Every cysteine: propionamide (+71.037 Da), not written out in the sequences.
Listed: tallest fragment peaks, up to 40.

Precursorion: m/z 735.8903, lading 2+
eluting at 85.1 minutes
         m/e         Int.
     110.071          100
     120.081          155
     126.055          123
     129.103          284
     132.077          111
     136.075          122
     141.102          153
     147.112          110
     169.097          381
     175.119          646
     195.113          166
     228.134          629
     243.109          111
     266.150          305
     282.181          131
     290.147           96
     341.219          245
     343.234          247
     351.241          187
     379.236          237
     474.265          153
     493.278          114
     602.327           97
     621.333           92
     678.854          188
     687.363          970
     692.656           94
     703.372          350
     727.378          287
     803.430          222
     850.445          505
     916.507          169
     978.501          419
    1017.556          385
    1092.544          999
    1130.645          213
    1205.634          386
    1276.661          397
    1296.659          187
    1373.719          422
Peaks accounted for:
ion	m/z
y1 +R	175.119
y2 +D	290.147
y4 +AL	474.265
y5 +Q	602.327
y6 +T	703.372
y7 +F	850.445
y8 +Q	978.501
y9 +N	1092.544
y10 +I	1205.634
y11 +A	1276.661
y12 +P	1373.719
y12²⁺	687.363
b2 +PP	195.113
b3 +A	266.150
b4 +I	379.236
b5 +N	493.278
b6 +Q	621.333
b12	1296.659
y12-NH3²⁺	678.854
a4	351.241
precursor-NH3²⁺	727.378
internal PA-CO	141.102
internal PA	169.097
internal IN	228.134
internal NQ	243.109
internal PAI	282.181
immonium F	120.081
Call: PPAINQFTQALDR
Certainty: 99%
Molecular formula: C65H103N19O20; Matched intensity: 78%; Bond coverage: 11 of 12; Protein: Large ribosomal subunit protein eL8 (RPL7A, P62424); Protein positions: 77-89; Protein's organism: Homo sapiens; Precursor neutral mass: 1469.766 Da; Cleavage: one end was not made by the enzyme; Residues whose order the peaks leave open: A10-L11

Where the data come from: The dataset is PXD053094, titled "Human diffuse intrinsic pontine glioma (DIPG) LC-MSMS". Taxonomy: Homo sapiens. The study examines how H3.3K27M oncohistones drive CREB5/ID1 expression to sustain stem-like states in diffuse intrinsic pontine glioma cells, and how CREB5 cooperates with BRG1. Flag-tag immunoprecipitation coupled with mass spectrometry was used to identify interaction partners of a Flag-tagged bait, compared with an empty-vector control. The sample: material: anti-Flag immunoprecipitate from whole-cell lysate; extract: Flag affinity pull-down, SDS-PAGE gel bands. Enzyme: trypsin. For these measurements the instrument was Q Exactive HF and fragmentation was done by HCD.